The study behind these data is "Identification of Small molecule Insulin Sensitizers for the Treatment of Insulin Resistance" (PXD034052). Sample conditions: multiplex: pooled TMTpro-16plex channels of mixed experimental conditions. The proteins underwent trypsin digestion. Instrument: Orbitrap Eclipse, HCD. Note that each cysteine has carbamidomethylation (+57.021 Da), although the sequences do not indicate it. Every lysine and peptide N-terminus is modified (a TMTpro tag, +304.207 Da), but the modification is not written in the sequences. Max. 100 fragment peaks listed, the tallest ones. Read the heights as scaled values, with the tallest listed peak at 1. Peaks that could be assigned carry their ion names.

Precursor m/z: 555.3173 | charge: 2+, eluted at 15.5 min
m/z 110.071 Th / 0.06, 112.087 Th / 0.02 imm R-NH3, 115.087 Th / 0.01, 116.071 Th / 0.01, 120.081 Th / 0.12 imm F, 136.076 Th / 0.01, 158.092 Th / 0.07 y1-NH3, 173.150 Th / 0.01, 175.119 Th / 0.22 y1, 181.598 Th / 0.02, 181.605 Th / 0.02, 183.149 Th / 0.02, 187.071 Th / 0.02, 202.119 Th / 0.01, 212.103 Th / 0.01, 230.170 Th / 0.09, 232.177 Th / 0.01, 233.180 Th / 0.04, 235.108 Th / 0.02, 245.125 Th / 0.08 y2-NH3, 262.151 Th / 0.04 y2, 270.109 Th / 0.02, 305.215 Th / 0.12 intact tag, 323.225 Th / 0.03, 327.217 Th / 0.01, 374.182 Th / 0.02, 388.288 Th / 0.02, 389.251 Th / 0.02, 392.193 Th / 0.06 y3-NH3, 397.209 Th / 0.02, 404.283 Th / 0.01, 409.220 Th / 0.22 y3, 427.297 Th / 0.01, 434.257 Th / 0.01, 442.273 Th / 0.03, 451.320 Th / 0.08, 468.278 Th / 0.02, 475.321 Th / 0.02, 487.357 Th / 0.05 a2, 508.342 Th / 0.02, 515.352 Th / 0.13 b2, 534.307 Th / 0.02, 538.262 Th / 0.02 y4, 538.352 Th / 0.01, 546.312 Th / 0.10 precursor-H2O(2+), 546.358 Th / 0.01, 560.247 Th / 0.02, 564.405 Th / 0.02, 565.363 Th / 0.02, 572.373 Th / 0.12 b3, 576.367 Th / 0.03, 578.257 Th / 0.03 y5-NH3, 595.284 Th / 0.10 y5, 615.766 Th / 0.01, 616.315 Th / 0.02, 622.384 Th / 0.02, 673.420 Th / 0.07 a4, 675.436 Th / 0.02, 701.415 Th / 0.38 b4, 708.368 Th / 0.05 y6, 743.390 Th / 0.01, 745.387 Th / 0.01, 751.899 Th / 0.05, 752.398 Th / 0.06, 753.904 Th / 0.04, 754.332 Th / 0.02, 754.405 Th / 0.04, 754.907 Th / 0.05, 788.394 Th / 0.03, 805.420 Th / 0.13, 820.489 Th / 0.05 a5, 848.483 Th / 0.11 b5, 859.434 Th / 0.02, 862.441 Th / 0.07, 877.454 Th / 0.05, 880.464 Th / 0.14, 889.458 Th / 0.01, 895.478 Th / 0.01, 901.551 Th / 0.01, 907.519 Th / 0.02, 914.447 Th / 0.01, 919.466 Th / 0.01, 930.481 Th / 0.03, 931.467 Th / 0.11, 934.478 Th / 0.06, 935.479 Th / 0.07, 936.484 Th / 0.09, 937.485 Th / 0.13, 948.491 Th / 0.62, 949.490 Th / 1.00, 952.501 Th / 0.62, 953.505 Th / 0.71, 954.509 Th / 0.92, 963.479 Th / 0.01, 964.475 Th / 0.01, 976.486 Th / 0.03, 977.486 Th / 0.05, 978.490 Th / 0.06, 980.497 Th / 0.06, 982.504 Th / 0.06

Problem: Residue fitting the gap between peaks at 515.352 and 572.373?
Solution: The distance between the peaks is 57.021, which fits the residue mass of glycine (G), 57.021.

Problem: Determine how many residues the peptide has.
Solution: The peptide has 7 residues.

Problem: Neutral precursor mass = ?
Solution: Mass (neutral) 1108.620 Da, computed as (m/z − 1.00728) × 2.

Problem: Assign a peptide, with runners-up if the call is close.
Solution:
- PIGEFSR - 99%

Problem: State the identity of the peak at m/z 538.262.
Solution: The peak at m/z 538.262 is the ion y4, which here means the last 4 residues (EFSR), charge 1+.

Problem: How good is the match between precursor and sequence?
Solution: Using the theoretical m/z of 555.3174, one obtains an error of -0.1 ppm.

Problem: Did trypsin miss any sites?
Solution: None.

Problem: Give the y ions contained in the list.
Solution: y1, y2, y3, y4, y5 and y6.